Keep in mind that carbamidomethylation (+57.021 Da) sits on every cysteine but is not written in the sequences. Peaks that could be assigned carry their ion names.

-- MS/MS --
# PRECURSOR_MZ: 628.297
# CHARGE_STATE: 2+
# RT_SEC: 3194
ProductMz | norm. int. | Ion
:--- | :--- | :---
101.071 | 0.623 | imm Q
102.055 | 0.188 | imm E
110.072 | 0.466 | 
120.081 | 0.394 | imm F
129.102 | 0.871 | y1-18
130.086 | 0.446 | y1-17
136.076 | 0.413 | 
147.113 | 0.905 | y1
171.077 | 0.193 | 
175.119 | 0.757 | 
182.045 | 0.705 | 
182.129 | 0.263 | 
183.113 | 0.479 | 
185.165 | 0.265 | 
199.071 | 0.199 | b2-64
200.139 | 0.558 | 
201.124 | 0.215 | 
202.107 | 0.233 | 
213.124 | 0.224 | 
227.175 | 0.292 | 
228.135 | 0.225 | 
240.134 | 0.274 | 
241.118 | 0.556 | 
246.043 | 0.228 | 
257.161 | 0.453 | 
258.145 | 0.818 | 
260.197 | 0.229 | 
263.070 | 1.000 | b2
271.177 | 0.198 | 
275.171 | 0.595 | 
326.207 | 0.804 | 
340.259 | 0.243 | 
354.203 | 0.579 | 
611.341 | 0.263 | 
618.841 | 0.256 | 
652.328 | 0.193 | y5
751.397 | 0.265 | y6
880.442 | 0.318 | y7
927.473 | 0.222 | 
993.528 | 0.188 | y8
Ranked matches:
1) DM[Oxidation]IEVETQFK [70%]
2) DM[Oxidation]IEVETFQK [25%]
The order of two neighbouring residues is in doubt.

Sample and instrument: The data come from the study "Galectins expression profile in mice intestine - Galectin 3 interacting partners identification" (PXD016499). Sample: Mus musculus. The sample: strain: C57BL/6; material: jejunum enterocytes. The protease here was trypsin. Tandem mass spectra were obtained by HCD.